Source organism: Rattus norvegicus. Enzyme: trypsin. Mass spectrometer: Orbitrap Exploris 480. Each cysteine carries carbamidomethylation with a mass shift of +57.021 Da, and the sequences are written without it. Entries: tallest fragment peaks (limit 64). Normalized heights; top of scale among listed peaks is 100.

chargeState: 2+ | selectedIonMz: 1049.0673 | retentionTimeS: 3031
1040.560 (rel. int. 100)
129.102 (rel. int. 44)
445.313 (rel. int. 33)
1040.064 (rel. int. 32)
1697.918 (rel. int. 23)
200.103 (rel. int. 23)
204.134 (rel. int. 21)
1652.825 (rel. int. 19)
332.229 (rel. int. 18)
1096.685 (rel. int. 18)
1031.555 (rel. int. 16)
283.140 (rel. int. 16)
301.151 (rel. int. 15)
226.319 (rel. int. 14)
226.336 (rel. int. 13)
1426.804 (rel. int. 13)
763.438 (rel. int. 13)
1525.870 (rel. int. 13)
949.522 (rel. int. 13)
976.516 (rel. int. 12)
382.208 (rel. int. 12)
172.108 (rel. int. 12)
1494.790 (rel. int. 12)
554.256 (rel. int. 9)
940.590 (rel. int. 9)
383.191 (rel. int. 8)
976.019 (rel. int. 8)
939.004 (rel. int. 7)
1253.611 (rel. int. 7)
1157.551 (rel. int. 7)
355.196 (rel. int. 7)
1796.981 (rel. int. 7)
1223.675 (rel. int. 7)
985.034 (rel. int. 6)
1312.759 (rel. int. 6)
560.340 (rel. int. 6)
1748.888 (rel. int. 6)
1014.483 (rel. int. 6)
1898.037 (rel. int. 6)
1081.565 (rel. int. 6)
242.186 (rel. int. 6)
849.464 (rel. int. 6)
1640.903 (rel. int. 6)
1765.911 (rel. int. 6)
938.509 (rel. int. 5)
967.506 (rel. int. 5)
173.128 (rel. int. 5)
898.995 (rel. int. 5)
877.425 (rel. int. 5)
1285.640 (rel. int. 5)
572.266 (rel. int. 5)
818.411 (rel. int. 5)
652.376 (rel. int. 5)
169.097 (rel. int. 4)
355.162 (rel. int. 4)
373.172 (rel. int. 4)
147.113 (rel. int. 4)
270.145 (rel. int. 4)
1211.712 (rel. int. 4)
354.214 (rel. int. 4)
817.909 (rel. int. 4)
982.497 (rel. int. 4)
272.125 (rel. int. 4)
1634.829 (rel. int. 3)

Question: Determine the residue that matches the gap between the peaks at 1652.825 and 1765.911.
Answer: Here the gap is 113.086, a match for leucine or isoleucine (L/I) with its residue mass of 113.084.

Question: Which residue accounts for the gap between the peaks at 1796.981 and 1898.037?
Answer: Difference 101.056, in line with threonine (T) (residue mass 101.048).

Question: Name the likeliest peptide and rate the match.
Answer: QATVGDVNTDRPGLLDLKGK
ID confidence: 0.99

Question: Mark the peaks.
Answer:
| m/z | ion |
|---|---|
| 147.11 | y1+ |
| 204.13 | y2+ |
| 332.23 | y3+ |
| 445.31 | y4+ |
| 560.34 | y5+ |
| 940.59 | y9+ |
| 1096.69 | y10+ |
| 1211.71 | y11+ |
| 1312.76 | y12+ |
| 1426.80 | y13+ |
| 1525.87 | y14+ |
| 763.44 | y14++ |
| 1640.90 | y15+ |
| 1697.92 | y16+ |
| 849.46 | y16++ |
| 1796.98 | y17+ |
| 899.00 | y17++ |
| 1898.04 | y18+ |
| 949.52 | y18++ |
| 985.03 | y19++ |
| 200.10 | b2+ |
| 301.15 | b3+ |
| 572.27 | b6+ |
| 1157.55 | b11+ |
| 1652.83 | b16+ |
| 1765.91 | b17+ |
| 976.02 | b19++ |
| 129.10 | y1-H2O+ |
| 283.14 | b3-H2O+ |
| 382.21 | b4-H2O+ |
| 383.19 | b4-NH3+ |
| 554.26 | b6-H2O+ |
| 817.91 | b16-H2O++ |
| 1748.89 | b17-NH3+ |
| 967.51 | b19-NH3++ |
| 172.11 | a2+ |
| 1040.06 | parent-H2O++ |
| 1040.56 | parent-NH3++ |
| 242.19 | int. LK |
| 272.13 | int. VGD |
| 373.17 | int. TVGD |
| 818.41 | b16-H2O++ isotope |
| 976.52 | b19++ isotope |

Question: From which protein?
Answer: Acyl-CoA-binding protein (Dbi, P11030), residues 34 to 53; it is shared, with other genes numbering 2.